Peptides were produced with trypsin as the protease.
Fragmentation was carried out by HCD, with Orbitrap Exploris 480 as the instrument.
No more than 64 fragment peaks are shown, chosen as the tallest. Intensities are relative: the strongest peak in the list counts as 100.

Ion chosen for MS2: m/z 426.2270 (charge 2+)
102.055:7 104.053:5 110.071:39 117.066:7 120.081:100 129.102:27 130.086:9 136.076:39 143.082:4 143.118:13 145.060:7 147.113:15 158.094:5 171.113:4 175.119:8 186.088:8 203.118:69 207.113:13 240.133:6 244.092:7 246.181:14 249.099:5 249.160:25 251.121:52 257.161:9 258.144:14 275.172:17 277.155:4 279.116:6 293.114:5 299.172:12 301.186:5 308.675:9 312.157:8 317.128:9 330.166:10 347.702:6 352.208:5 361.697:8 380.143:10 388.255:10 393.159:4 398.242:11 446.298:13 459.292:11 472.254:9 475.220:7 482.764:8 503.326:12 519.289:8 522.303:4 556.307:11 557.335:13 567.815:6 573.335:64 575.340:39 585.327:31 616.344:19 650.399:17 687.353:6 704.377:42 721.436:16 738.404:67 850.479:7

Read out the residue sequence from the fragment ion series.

The precursor appears at m/z 426.2270 with charge 2+; its neutral mass is 850.439 Da.

The y ions, taken from the C-terminus, build up from water plus a proton (19.018):
y1 147.113: +128.095 = K
y2 275.172: +128.059 = Q
y3 388.255: +113.083 = L/I
y4 459.292: +71.037 = A
y5 573.335: +114.043 = N
y6 704.377: +131.042 = M
From the last y ion to the whole peptide (MH+): 147.07 = F

From a start of one proton (1.007), the b ions read from the N-terminal end:
b2 279.116: +278.109 = possibly D + Y, or F + M (order not shown)
b3 393.159: +114.043 = N

The spectrum matches FMNALQK, whose calculated mass is 850.437 Da. These steps cannot tell L from I.

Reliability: 99%
Fragment assignments:
imm F 120.081
y5 573.335
a2 251.121
y6 704.377
y1-H2O 129.102
y2 275.172
y1 147.113
y2-NH3 258.144
int(NAL) 299.172
y5-NH3 556.307
y4 459.292
y3 388.255
int(MNA) 317.128
y1-NH3 130.086
y2-H2O 257.161
b2 279.116
y6-NH3 687.353
imm M 104.053
b3 393.159